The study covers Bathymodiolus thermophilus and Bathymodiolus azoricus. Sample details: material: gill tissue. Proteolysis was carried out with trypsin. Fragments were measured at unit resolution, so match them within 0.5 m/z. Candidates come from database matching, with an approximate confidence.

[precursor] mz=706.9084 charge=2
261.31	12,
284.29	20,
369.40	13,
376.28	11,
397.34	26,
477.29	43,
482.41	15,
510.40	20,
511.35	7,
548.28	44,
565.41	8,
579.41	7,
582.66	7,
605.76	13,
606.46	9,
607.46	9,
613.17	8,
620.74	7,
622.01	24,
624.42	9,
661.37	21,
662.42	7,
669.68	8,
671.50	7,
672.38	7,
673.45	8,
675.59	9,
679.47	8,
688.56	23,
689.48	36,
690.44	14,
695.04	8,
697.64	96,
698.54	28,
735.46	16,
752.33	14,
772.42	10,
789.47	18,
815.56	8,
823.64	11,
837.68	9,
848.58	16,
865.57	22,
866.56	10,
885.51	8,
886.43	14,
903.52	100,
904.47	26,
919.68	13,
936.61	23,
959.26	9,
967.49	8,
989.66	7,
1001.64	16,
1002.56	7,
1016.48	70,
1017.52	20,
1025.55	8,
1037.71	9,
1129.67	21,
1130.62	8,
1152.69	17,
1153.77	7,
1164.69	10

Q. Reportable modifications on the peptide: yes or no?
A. Nope.

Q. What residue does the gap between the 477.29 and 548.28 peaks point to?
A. A residue mass of 71.04, that of alanine (A), matches the observed gap of 70.99.

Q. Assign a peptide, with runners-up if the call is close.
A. LGLLINQIATDNK (almost certain, 99%)

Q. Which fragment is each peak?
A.
261.31: y2
284.29: b3
369.40: a4
376.28: y3
397.34: b4
477.29: y4
482.41: a5
510.40: b5
511.35: b5 iso1
548.28: y5
565.41: y10++
606.46: b6-H2O
607.46: b6-NH3
622.01: y11++
624.42: b6
661.37: y6
662.42: y6 iso1
697.64: prec-H2O++
735.46: b7-NH3
772.42: y7-NH3
789.47: y7
848.58: b8-NH3
865.57: b8
866.56: b8 iso1
885.51: y8-H2O
886.43: y8-NH3
903.52: y8
904.47: y8 iso1
919.68: b9-NH3
936.61: b9
1016.48: y9
1017.52: y9 iso1
1037.71: b10
1129.67: y10
1130.62: y10 iso1
1152.69: b11
1153.77: b11 iso1

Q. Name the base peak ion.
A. Assignment for m/z 903.52: y8, i.e. the last 8 residues (NQIATDNK), charge 1+.

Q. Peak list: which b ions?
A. b3, b4, b5, b6, b8, b9, b10 and b11.

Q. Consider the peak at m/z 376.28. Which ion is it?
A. m/z 376.28 is y3: the last 3 residues (DNK), charge 1+.

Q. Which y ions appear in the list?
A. y2, y3, y4, y5, y6, y7, y8, y9, y10 and y11.